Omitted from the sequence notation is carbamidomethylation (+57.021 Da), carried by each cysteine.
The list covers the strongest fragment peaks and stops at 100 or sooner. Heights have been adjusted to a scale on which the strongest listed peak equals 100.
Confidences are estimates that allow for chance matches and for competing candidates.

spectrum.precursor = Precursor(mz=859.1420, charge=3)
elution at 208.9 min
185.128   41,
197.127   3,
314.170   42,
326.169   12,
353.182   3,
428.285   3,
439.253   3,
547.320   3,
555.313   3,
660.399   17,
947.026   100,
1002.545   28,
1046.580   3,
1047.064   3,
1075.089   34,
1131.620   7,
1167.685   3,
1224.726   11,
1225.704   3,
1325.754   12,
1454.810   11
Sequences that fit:
1. ALELGAQPVEIETGPMELRLPAIK, 90%
PTMs: none
Molecular formula: C115H195N29O35S
Error: -1.9 ppm
Share of listed intensity explained: 92%
Bonds covered: 11 of 23
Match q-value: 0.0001
Species: Pseudomonas putida
Observed mass: 2574.404 Da
Marked peaks: 185.128 (b2), 197.127 (internal-PV), 314.170 (b3), 326.169 (internal-PVE), 428.285 (y4), 439.253 (internal-PVEI), 555.313 (b6), 947.026 (y17(2+)), 1002.545 (y18-NH3(2+)), 1046.580 (y19(2+)), 1075.089 (y20(2+)), 1131.620 (y21(2+)), 1167.685 (y10), 1224.726 (y11), 1325.754 (y12), 1454.810 (y13)

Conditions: Sample: Pseudomonas putida KT2440. Sample details: strain: PaW85 (KT2440 isogenic); material: whole cells; genotype: truA deletion; medium: M9 glucose + casamino acids; time: mid-log phase. Enzyme used for proteolysis: trypsin. Instrument used: LTQ Orbitrap XL.